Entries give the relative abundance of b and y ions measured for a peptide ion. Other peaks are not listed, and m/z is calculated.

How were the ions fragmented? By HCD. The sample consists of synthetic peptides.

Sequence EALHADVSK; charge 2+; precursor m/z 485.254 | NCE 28
656.336 (int. 1.00) y6
147.113 (int. 0.93) y1
519.277 (int. 0.82) y5
201.087 (int. 0.57) b2
333.213 (int. 0.55) y3
420.732 (int. 0.48) y8++
385.214 (int. 0.38) y7++
328.672 (int. 0.33) y6++
234.145 (int. 0.30) y2
448.240 (int. 0.26) y4
226.119 (int. 0.23) b4++

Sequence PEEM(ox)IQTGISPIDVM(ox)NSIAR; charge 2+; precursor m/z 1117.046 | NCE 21
1218.615 (int. 1.00) y11
1131.583 (int. 0.63) y10
1015.477 (int. 0.50) b9
1388.720 (int. 0.32) y13
744.323 (int. 0.31) b6
1102.509 (int. 0.30) b10
616.265 (int. 0.30) b5
1489.768 (int. 0.24) y14
845.371 (int. 0.23) b7
806.419 (int. 0.23) y7
921.446 (int. 0.17) y8
503.181 (int. 0.13) b4
1617.827 (int. 0.13) y15
175.119 (int. 0.13) y1
707.350 (int. 0.11) y6
1312.645 (int. 0.10) b12
1331.699 (int. 0.09) y12
1427.672 (int. 0.09) b13
560.315 (int. 0.07) y5
246.156 (int. 0.07) y2
902.392 (int. 0.05) b8

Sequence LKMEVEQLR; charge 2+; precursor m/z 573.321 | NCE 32
904.456 (int. 1.00) y7
516.779 (int. 0.31) y8++
773.415 (int. 0.30) y6
242.186 (int. 0.17) b2
644.373 (int. 0.17) y5
545.304 (int. 0.09) y4
373.227 (int. 0.08) b3
175.119 (int. 0.05) y1
416.262 (int. 0.05) y3
1032.551 (int. 0.02) y8
288.203 (int. 0.02) y2
502.269 (int. 0.02) b4
601.338 (int. 0.01) b5
452.731 (int. 0.01) y7++

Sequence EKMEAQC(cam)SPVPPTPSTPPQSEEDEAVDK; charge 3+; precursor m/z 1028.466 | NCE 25
962.445 (int. 1.00) y18++
1160.507 (int. 0.44) b10
672.302 (int. 0.42) y12++
814.868 (int. 0.22) y15++
1343.596 (int. 0.16) y12
1455.661 (int. 0.07) b13
1628.729 (int. 0.06) y15
1740.793 (int. 0.05) b16
722.826 (int. 0.04) y13++
1246.543 (int. 0.04) y11
870.900 (int. 0.04) b16++
728.334 (int. 0.04) b13++
964.386 (int. 0.03) b8
1060.505 (int. 0.03) y20++
1104.021 (int. 0.03) y21++
913.918 (int. 0.02) y17++
877.354 (int. 0.02) b7
262.140 (int. 0.02) y2
1021.432 (int. 0.02) y9
1444.644 (int. 0.01) y13
561.288 (int. 0.01) y5
580.757 (int. 0.01) b10++
1411.628 (int. 0.01) b26++
1923.882 (int. 0.01) y18
518.228 (int. 0.01) b4
432.245 (int. 0.01) y4
1257.560 (int. 0.01) b11
934.400 (int. 0.01) y8
717.324 (int. 0.01) b6
147.113 (int. 0.01) y1
629.284 (int. 0.01) b11++
361.208 (int. 0.01) y3

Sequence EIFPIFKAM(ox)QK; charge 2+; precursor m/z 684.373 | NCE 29
489.776 (int. 1.00) y8++
563.310 (int. 0.80) y9++
978.544 (int. 0.75) y8
243.134 (int. 0.59) b2
768.407 (int. 0.26) y6
1125.613 (int. 0.14) y9
881.491 (int. 0.11) y7
493.244 (int. 0.11) y4
621.339 (int. 0.11) y5
390.202 (int. 0.08) b3
422.207 (int. 0.04) y3
147.113 (int. 0.04) y1
441.249 (int. 0.03) y7++
487.255 (int. 0.03) b4
619.852 (int. 0.03) y10++
275.171 (int. 0.02) y2
600.339 (int. 0.02) b5
384.707 (int. 0.01) y6++
1093.575 (int. 0.01) b9
946.540 (int. 0.01) b8
747.408 (int. 0.01) b6
1221.634 (int. 0.01) b10
311.173 (int. 0.01) y5++